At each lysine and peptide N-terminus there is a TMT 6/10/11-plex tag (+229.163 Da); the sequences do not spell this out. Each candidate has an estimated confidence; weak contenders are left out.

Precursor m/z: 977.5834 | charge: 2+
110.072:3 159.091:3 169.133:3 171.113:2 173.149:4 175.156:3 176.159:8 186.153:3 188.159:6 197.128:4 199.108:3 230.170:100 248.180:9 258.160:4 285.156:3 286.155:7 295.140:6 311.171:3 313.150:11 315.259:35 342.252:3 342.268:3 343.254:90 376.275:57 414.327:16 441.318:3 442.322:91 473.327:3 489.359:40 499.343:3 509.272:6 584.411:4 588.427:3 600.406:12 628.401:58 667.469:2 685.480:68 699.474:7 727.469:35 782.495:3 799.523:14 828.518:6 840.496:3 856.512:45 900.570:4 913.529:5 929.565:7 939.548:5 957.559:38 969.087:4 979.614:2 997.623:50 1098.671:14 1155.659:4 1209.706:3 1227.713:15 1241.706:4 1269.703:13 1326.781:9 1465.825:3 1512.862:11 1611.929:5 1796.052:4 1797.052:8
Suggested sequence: LVWVETPTNPVLK
Confidence: confident, 99%
Elemental formula: C87[13C]8H154N18[15N]2O23; Error: -9.3 ppm; Share of listed intensity explained: 92%; Cleavages seen: 12 of 12; Order taken from the database: none
Peak identities:
  159.091 imm. W
  169.133 int. PV-CO
  171.113 int. TP-CO
  197.128 int. PV
  199.108 int. TP
  230.170 intact tag
  258.160 int. VW-CO
  286.155 int. VW
  295.140 int. PTN-H2O
  311.171 int. NPV
  313.150 int. PTN
  315.259 a1
  343.254 b1
  376.275 y1
  414.327 a2
  442.322 b2
  489.359 y2
  509.272 int. PTNPV
  588.427 y3
  600.406 a3
  628.401 b3
  667.469 y4-H2O
  685.480 y4
  699.474 a4
  727.469 b4
  782.495 y5-NH3
  799.523 y5
  828.518 a5
  856.512 b5
  900.570 y6
  929.565 a6
  939.548 b6-H2O
  957.559 b6
  969.087 prec-NH3²⁺
  979.614 y7-H2O
  997.623 y7
  1098.671 y8
  1155.659 b8
  1209.706 y9-H2O
  1227.713 y9
  1241.706 a9
  1269.703 b9
  1326.781 y10
  1465.825 b11
  1512.862 y11
  1611.929 y12

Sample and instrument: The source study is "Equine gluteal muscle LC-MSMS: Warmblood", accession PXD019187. Sample: Equus caballus. Snap-frozen gluteal muscle in RIPA buffer; FASP trypsin digest; C18 desalting; TMT10 labelling, pooled; OFFGEL fractionation into 12 fractions; EASY-nLC 1200 C18 nano-LC; Q Exactive HF-X, top 20 HCD. Sample details: strain: Warmblood; material: gluteus medius muscle; mixed groups: myofibrillar myopathy and control horses in one TMT10 set; extract: RIPA buffer protein extract, tryptic peptides. Digestion was done with trypsin.